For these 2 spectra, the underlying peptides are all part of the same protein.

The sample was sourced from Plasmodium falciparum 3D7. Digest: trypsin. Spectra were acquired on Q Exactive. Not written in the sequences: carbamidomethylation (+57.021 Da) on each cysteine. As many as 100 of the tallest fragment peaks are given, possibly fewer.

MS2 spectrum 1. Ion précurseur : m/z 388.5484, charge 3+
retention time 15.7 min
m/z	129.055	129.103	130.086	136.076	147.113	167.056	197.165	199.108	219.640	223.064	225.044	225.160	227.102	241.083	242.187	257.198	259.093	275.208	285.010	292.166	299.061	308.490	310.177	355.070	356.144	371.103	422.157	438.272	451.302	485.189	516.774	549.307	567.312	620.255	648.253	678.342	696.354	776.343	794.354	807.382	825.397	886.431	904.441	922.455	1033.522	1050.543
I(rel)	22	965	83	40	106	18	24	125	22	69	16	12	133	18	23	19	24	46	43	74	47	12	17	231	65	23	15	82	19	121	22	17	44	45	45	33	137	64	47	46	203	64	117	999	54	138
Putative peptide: IKPEEEYKK
ID confidence: secure
Identified fragments:
129.103 → y1-H2O
130.086 → y1-NH3
136.076 → Y immonium
147.113 → y1
199.108 → internal-PE-CO
219.640 → y3++
225.160 → b2-NH3
227.102 → internal-PE
241.083 → internal-EE-H2O
242.187 → b2
257.198 → y2-H2O
259.093 → internal-EE
275.208 → y2
292.166 → internal-YK
356.144 → internal-PEE
422.157 → internal-EEY
438.272 → y3
485.189 → internal-PEEE
516.774 → y8-H2O++
549.307 → y4-H2O
567.312 → y4
648.253 → internal-PEEEY
678.342 → y5-H2O
696.354 → y5
776.343 → internal-PEEEYK
807.382 → y6-H2O
825.397 → y6
904.441 → y7-H2O
922.455 → y7
1033.522 → y8-NH3
1050.543 → y8

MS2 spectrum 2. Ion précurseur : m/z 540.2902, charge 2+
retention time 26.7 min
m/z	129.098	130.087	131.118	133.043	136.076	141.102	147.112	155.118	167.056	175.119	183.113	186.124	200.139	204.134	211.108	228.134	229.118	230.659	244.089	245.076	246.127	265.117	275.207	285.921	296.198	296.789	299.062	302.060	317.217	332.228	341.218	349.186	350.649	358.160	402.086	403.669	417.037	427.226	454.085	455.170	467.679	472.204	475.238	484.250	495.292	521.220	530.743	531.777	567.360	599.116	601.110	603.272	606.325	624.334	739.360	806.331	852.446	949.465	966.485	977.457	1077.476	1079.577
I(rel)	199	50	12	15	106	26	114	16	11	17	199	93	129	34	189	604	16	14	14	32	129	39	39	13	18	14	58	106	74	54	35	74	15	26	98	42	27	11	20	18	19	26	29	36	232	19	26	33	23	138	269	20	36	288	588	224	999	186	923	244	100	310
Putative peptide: INLDEYGKK
ID confidence: secure
Identified fragments:
130.087 → y1-NH3
136.076 → Y immonium
147.112 → y1
186.124 → internal-GK
200.139 → a2
211.108 → b2-NH3
228.134 → b2
229.118 → internal-LD
245.076 → internal-DE
275.207 → y2
332.228 → y3
341.218 → b3
349.186 → internal-YGK
358.160 → internal-LDE
472.204 → internal-NLDE
475.238 → y8-NH3++
495.292 → y4
521.220 → internal-LDEY
531.777 → prec-NH3++
606.325 → y5-H2O
624.334 → y5
739.360 → y6
852.446 → y7
949.465 → y8-NH3
966.485 → y8
1079.577 → prec

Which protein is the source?
Merozoite surface protein 7 (PF3D7_1335100, Q8IDX8).

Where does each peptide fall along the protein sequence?
INLDEYGKK (235-243), IKPEEEYKK (331-339).

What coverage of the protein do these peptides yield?
18 of 351 residues covered (5%).